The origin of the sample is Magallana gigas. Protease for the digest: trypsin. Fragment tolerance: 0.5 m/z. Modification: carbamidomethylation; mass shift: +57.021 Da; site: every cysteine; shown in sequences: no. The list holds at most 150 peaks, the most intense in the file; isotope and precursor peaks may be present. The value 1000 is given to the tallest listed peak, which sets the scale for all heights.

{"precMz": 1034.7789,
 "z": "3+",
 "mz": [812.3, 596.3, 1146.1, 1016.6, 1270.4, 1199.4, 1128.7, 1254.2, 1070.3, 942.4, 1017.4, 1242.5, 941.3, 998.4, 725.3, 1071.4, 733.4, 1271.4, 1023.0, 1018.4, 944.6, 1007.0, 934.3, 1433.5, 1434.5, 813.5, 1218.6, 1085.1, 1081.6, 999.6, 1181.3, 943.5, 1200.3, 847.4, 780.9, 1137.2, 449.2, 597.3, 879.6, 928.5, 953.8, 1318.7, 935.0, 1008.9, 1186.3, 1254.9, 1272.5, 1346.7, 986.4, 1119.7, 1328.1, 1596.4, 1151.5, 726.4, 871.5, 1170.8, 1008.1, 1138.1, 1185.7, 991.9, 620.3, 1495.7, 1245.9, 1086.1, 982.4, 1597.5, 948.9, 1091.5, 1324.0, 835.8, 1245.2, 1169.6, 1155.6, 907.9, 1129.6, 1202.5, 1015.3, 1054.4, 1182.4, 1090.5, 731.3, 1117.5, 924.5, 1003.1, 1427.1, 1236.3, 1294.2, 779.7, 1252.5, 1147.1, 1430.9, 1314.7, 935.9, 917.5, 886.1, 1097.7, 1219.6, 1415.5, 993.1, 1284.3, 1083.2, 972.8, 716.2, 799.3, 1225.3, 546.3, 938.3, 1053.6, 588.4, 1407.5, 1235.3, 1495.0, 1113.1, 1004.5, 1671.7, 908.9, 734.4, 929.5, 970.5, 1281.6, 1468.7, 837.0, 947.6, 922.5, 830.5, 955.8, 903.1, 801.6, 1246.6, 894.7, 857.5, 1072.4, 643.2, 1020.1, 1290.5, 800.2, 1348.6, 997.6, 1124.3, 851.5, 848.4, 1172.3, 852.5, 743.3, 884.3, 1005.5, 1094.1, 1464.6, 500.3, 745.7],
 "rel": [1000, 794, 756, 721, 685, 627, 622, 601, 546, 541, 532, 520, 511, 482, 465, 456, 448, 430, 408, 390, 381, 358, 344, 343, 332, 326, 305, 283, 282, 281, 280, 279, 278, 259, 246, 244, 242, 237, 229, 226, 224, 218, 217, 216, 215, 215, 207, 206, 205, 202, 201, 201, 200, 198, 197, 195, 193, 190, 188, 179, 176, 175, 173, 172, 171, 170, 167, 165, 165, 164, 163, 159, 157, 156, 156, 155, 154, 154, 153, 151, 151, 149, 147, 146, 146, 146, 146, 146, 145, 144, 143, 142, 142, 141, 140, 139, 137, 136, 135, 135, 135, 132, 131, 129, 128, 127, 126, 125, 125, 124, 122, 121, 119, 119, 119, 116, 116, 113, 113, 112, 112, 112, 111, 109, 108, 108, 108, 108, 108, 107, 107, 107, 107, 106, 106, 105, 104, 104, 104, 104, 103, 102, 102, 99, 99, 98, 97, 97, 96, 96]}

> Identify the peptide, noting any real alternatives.
* NKYDVLNSVGQQCYYAEEESEFCNR: 99%

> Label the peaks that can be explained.
m/z 449.2: y3
m/z 596.3: y4
m/z 725.3: y5
m/z 812.3: y6
m/z 941.3: y7
m/z 1070.3: y8
m/z 1199.4: y9
m/z 1270.4: y10
m/z 1433.5: y11
m/z 1596.4: y12
m/z 1007.0: y15++
m/z 1085.1: y17++
m/z 1128.7: y18++
m/z 1185.7: y19++
m/z 1242.5: y20++
m/z 620.3: b5
m/z 733.4: b6
m/z 847.4: b7
m/z 934.3: b8
m/z 1090.5: b10
m/z 1218.6: b11
m/z 1346.7: b12
m/z 1017.4: b17++
m/z 1081.6: b18++
m/z 1146.1: b19++
m/z 1254.2: b21++
m/z 1407.5: b23++
m/z 1464.6: b24++
m/z 597.3: y4 iso1
m/z 726.4: y5 iso1
m/z 734.4: b6 iso1
m/z 813.5: y6 iso1
m/z 848.4: b7 iso1
m/z 1071.4: y8 iso1
m/z 1200.3: y9 iso1
m/z 1219.6: b11 iso1
m/z 1271.4: y10 iso1
m/z 1434.5: y11 iso1
m/z 1597.5: y12 iso1

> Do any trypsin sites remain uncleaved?
Missed cleavages: 1; C-terminal to K2.

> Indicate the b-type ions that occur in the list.
b5, b6, b7, b8, b10, b11, b12, b17, b18, b19, b21, b23 and b24.

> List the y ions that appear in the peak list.
y3, y4, y5, y6, y7, y8, y9, y10, y11, y12, y15, y17, y18, y19 and y20.